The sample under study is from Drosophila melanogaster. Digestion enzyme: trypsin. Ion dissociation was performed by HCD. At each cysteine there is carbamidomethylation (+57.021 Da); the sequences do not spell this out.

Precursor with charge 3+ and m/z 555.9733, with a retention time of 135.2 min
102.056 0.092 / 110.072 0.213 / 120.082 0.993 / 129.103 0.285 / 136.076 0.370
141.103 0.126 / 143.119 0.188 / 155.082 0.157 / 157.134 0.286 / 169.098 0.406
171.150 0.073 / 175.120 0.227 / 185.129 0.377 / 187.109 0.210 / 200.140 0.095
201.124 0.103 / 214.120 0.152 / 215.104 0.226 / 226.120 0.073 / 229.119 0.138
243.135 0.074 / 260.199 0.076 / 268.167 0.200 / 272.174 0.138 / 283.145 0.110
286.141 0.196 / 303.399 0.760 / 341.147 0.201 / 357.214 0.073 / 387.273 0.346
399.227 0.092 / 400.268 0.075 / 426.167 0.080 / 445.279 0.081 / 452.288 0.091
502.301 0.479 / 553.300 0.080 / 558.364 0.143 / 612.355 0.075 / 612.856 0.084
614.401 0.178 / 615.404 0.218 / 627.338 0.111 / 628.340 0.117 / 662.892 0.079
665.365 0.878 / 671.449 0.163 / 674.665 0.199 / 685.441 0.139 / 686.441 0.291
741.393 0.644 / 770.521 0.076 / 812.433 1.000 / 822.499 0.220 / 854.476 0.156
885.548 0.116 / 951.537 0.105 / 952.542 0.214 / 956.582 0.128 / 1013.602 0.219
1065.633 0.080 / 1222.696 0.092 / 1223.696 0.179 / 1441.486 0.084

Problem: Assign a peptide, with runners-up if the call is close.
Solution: AKVNVNDIFYDLVR, near certain

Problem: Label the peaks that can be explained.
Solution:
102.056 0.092 ? / 110.072 0.213 ? / 120.082 0.993 imm(F) / 129.103 0.285 ? / 136.076 0.370 imm(Y)
141.103 0.126 b3-H2O++ / 143.119 0.188 ? / 155.082 0.157 ? / 157.134 0.286 ? / 169.098 0.406 ?
171.150 0.073 ? / 175.120 0.227 y1 / 185.129 0.377 ? / 187.109 0.210 ? / 200.140 0.095 b2
201.124 0.103 ? / 214.120 0.152 ? / 215.104 0.226 ? / 226.120 0.073 ? / 229.119 0.138 ?
243.135 0.074 ? / 260.199 0.076 ? / 268.167 0.200 ? / 272.174 0.138 ? / 283.145 0.110 ?
286.141 0.196 ? / 303.399 0.760 ? / 341.147 0.201 ? / 357.214 0.073 ? / 387.273 0.346 y3
399.227 0.092 ? / 400.268 0.075 ? / 426.167 0.080 int FYD / 445.279 0.081 ? / 452.288 0.091 ?
502.301 0.479 y4 / 553.300 0.080 ? / 558.364 0.143 ? / 612.355 0.075 ? / 612.856 0.084 ?
614.401 0.178 ? / 615.404 0.218 ? / 627.338 0.111 y10++ / 628.340 0.117 ? / 662.892 0.079 ?
665.365 0.878 y5 / 671.449 0.163 ? / 674.665 0.199 ? / 685.441 0.139 ? / 686.441 0.291 ?
741.393 0.644 b7 / 770.521 0.076 ? / 812.433 1.000 y6 / 822.499 0.220 ? / 854.476 0.156 b8
885.548 0.116 ? / 951.537 0.105 ? / 952.542 0.214 ? / 956.582 0.128 ? / 1013.602 0.219 ?
1065.633 0.080 ? / 1222.696 0.092 ? / 1223.696 0.179 ? / 1441.486 0.084 ?
Probable second peptide in the scan: IAVDVEPAVVSALEHATLKPR/4 at m/z 554.57, with b2 185.129, y2 272.174, b4 399.227, y3 400.268, y5 614.401, y6 685.441, y7 822.499, y8 951.537, y11 1222.696